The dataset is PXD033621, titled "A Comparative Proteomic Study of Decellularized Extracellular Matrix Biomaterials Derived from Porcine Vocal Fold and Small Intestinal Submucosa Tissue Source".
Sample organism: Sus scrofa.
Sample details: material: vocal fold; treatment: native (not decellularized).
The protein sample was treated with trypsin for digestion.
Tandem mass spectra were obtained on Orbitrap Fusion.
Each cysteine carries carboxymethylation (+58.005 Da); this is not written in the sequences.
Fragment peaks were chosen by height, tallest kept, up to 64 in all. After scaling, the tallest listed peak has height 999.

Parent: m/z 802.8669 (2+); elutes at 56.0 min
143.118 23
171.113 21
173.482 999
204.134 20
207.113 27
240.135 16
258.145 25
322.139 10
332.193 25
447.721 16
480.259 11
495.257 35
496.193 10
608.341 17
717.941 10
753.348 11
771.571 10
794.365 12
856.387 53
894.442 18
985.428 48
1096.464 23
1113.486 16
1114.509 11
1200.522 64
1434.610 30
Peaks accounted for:
mz,ion
143.118,a2
171.113,b2
204.134,y2
240.135,b3-H2O
258.145,b3
322.139,internal SFS
332.193,y3
495.257,y4
608.341,y5
856.387,y7
985.428,y8
1096.464,y9-NH3
1113.486,y9
1200.522,y10
1434.610,y12
Ranked matches:
1. VASFSQECSLYQGK (confidence 99%)
Modifications: only the fixed ones | Theoretical neutral mass: 1603.7188 Da | Matched intensity: 27% | Bonds covered: 10 of 13 | Measured neutral mass: 1603.719 Da | Order not fixed by the main ion series: V1-A2, C8-S9, G13-K14